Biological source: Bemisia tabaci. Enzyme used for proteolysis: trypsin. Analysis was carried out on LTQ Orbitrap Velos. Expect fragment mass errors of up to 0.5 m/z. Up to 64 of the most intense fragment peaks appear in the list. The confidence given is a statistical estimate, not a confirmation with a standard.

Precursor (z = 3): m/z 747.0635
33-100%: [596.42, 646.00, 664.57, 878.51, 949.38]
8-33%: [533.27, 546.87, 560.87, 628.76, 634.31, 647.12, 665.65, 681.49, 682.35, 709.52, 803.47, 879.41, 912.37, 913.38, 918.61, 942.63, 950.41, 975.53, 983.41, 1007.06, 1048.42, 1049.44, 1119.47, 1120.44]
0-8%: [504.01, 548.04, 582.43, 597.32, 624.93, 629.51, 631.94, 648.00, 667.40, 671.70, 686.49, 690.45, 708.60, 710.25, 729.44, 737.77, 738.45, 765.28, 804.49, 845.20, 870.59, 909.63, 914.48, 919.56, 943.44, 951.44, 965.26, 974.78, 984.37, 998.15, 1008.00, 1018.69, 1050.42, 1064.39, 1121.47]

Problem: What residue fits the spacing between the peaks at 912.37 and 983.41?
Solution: Gap: 71.04 | Match: alanine (A) | Residue mass: 71.04

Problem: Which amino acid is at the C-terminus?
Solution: K, lysine.

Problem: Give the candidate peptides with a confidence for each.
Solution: ILEKPESDAHAVAMLTELSGK
Confidence in the match: high

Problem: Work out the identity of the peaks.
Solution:
m/z 533.27: y5
m/z 560.87: b10++
m/z 596.42: b11++
m/z 628.76: y12++ or y18+++
m/z 634.31: y6
m/z 646.00: b12++
m/z 664.57: y13++
m/z 681.49: b13++
m/z 709.52: y20+++
m/z 710.25: b6
m/z 765.28: y15++
m/z 803.47: b15++
m/z 878.51: y17++ or y8
m/z 912.37: b8
m/z 913.38: b8 M+1
m/z 918.61: b17++
m/z 942.63: y18++
m/z 949.38: y9
m/z 950.41: y9 M+1
m/z 983.41: b9
m/z 984.37: b9 M+1
m/z 1007.06: y19++
m/z 1048.42: y10
m/z 1049.44: y10 M+1
m/z 1119.47: y11

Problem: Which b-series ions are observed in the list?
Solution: b6, b8, b9, b10, b11, b12, b13, b15 and b17.

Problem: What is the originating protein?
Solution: Uncharacterized protein (BEMITA_LOCUS13179, A0A9P0AMS6), residues 90 to 110.

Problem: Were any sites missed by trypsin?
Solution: Missed cleavages: none.